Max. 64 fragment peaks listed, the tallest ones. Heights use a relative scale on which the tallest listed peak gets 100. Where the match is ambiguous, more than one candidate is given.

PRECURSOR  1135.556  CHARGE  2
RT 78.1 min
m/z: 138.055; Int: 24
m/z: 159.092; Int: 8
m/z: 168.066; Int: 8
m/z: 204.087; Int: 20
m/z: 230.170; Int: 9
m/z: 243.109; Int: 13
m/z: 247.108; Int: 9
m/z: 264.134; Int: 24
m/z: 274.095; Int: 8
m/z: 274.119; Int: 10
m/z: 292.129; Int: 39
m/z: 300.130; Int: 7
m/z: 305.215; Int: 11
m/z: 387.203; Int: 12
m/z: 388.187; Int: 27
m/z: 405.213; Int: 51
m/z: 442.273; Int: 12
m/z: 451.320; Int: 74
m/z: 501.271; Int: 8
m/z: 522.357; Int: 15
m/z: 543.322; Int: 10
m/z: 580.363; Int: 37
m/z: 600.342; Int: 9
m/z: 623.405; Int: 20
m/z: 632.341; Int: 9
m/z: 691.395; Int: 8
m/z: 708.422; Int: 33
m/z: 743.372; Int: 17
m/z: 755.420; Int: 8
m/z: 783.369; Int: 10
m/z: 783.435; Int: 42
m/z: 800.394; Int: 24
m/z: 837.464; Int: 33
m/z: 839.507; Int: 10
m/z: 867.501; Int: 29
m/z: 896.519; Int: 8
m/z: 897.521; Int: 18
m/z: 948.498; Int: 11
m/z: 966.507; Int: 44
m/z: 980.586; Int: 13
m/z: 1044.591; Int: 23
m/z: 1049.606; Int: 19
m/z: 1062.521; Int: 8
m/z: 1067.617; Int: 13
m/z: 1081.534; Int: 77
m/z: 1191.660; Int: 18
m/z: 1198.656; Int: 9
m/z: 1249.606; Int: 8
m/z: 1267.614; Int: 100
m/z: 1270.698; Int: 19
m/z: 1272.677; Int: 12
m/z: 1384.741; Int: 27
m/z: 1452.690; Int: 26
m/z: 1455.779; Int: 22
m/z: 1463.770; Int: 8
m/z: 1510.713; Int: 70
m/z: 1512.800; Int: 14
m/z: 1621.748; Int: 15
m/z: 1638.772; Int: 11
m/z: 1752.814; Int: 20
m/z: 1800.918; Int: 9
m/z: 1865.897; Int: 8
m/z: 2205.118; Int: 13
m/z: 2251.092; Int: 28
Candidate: QYLLNQGWWDEEQEK(tmtpro)
Est. probability: 99%
Other contenders: -
Mods: a TMTpro tag on K15
Calculated monoisotopic mass: 2269.0976 Da
Explained intensity: 60%
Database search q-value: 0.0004
Source protein: 2-oxoisovalerate dehydrogenase subunit alpha, mitochondrial (Bckdha, P11960)
Residues: 362-376
Species: Rattus norvegicus
Precursor neutral mass: 2269.097 Da
Residues the ladder does not order: Q1-Y2, G7-W8
Annotated peaks: 1267.614 is y7 | 1081.534 is y6 | 451.320 is y1 | 1510.713 is y9 | 405.213 is b3 | 966.507 is y5 | 292.129 is b2 | 580.363 is y2 | 708.422 is y3 | 837.464 is y4 | 388.187 is b3-NH3 | 800.394 is b7-NH3 | 264.134 is a2 | 1752.814 is y11 | 743.372 is b6-NH3 | 1621.748 is y10-NH3 | 243.109 is internal NQ | 387.203 is b3-H2O | 1638.772 is y10 | 305.215 is whole tag | 948.498 is y5-H2O | 274.119 is b2-H2O | 632.341 is b5 | 159.092 is immonium W | 1249.606 is y7-H2O | 1865.897 is y12 | 691.395 is y3-NH3 | 1062.521 is y14-H2O++ | 501.271 is b4-NH3 | 300.130 is internal NQG

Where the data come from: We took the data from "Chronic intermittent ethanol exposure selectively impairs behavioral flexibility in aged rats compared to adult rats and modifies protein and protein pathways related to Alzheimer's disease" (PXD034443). Sample organism: Rattus norvegicus. The sample: material: hippocampus; time: young adult (8 weeks old at start); tmt mix: ethanol gavage and water gavage rats; fraction: 16. Digestion enzyme: trypsin. Spectra were acquired on Q Exactive HF.